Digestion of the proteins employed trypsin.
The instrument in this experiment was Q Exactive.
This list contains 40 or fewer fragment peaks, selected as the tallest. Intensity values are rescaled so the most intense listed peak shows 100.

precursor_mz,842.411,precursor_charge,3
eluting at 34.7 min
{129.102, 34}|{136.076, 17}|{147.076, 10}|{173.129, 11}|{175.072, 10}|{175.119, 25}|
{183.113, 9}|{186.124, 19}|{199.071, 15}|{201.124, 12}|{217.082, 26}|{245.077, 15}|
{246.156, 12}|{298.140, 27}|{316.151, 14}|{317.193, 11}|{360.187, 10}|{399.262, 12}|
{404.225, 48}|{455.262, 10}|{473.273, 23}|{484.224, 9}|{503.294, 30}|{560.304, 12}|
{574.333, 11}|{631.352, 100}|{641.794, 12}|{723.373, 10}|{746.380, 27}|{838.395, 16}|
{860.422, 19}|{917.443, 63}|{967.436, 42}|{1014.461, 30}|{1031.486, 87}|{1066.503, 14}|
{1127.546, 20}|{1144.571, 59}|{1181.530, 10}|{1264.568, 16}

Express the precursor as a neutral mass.
Multiplying (m/z − 1.00728) by 3 gives a neutral mass of 2524.211 Da.

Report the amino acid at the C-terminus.
It is arginine (R).

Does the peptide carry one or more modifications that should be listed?
No, none.

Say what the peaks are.
y1 = 175.119 | y2 = 246.156 | y3 = 317.193 | y4 = 404.225 | y5 = 503.294 | y6 = 574.333 | y7 = 631.352 | y8 = 746.380 | y9 = 860.422 | y10 = 917.443 | y11 = 1031.486 | y12 = 1144.571 | b2 = 175.072 | b4 = 360.187 | b5 = 473.273 | b6 = 560.304 | b7 = 723.373 | b8 = 838.395 | b9 = 967.436 | b9 2+ = 484.224 | b10 = 1066.503 | b11 = 1181.530 | b12 2+ = 641.794 | y11-NH3 = 1014.461 | y12-NH3 = 1127.546 | b5-H2O = 455.262 | b12-H2O = 1264.568 | a2 = 147.076 | int LS-CO = 173.129 | int LS-H2O = 183.113 | int GK = 186.124 | int DT-H2O = 199.071 | int LS = 201.124 | int DT = 217.082 | int DE = 245.077 | int VDT-H2O = 298.140 | int VDT = 316.151 | imm(Y) = 136.076

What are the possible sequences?
SSGKLSYDEVDTVINGNDGAVSAAR, probability 99%

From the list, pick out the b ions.
b2, b4, b5, b6, b7, b8, b9, b10, b11 and b12.

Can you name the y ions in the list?
y1, y2, y3, y4, y5, y6, y7, y8, y9, y10, y11 and y12.

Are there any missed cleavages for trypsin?
The count is 1, after K4.